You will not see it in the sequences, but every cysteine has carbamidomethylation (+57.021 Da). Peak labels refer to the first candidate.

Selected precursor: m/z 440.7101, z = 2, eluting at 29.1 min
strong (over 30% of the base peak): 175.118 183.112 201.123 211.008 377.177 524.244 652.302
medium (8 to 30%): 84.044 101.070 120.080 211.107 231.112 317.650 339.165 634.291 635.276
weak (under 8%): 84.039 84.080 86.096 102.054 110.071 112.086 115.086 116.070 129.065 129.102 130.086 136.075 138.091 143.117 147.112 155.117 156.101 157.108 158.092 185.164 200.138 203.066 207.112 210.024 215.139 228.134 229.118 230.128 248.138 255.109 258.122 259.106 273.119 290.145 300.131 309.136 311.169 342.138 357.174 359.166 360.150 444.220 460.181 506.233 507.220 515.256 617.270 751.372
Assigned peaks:
524.24: y(4)
201.12: a(2)
377.18: y(3)
175.12: y(1)
652.30: y(5)
635.28: y(5)-NH3
317.65: y(5)-H2O^2
84.04: immonium E-H2O
101.07: immonium Q
339.17: b(3)-H2O
211.11: b(2)-H2O
120.08: immonium F
634.29: y(5)-H2O
290.15: y(2)
102.05: a(1)
158.09: y(1)-NH3
228.13: internal-VQ
273.12: y(2)-NH3
360.15: y(3)-NH3
507.22: y(4)-NH3
229.12: b(2)
506.23: y(4)-H2O
359.17: y(3)-H2O
357.17: b(3)
751.37: y(6)
203.07: internal-SD
112.09: immonium R-NH3
200.14: internal-VQ-CO
157.11: y(1)-H2O
Proposed sequence: EVQFSDR
Chance of being right: 0.99
Mods: none | Error: -3.4 ppm | Cleavages seen: 6 of 6 | Observed mass: 879.406 Da

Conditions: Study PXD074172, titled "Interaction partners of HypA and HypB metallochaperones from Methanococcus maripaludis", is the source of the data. Organism of origin: Methanococcus maripaludis. Experimental condition: material: Strep-Tactin affinity-purified protein complexes. The digestion used trypsin. MS/MS acquired on Orbitrap Fusion Lumos.